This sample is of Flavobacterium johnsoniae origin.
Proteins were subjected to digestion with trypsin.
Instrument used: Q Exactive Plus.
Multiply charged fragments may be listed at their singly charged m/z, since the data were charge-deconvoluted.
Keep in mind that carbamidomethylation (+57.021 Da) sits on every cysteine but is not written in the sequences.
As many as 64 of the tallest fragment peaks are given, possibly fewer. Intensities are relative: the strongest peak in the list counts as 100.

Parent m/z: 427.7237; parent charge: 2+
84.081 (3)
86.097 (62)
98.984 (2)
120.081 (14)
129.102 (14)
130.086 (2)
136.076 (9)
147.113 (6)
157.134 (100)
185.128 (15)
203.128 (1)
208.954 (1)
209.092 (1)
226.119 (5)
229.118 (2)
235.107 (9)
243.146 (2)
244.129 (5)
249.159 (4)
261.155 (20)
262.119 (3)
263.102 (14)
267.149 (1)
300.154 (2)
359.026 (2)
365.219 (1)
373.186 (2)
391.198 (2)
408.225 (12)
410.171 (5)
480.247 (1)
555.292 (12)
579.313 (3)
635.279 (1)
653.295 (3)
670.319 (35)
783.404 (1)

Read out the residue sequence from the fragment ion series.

The precursor at m/z 427.7237, charge 2+, has a neutral mass of 853.433 Da.

Reading from the C-terminal end, the y series starts at water plus a proton (19.018):
y1 147.113: +128.095 = K
y2 261.155: +114.042 = N
y3 408.225: +147.070 = F
y4 555.292: +147.067 = F
y5 670.319: +115.027 = D
y6 783.404: +113.085 = L/I
Gap between the last y ion and the whole peptide (MH+): 71.04 = A

Stepping through the b ions from the N-terminus, beginning from a proton (1.007):
b2 185.128: +184.121 = a gap, perhaps A + L/I
b3 300.154: +115.026 = D

Answer: the peptide is AIDFFNK, with calculated mass 853.433 Da. Note that the steps do not separate L from I.

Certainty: almost certain, 99%
Ions assigned: 84.081 [imm. K-NH3] | 86.097 [imm. L/I] | 120.081 [imm. F] | 129.102 [y1-H2O] | 130.086 [y1-NH3] | 147.113 [y1] | 157.134 [a2] | 185.128 [b2] | 229.118 [int. ID] | 235.107 [int. DF-CO] | 243.146 [y2-H2O] | 244.129 [y2-NH3] | 261.155 [y2] | 262.119 [int. FN] | 263.102 [int. DF] | 300.154 [b3] | 391.198 [y3-NH3] | 408.225 [y3] | 410.171 [int. DFF] | 555.292 [y4] | 653.295 [y5-NH3] | 670.319 [y5] | 783.404 [y6]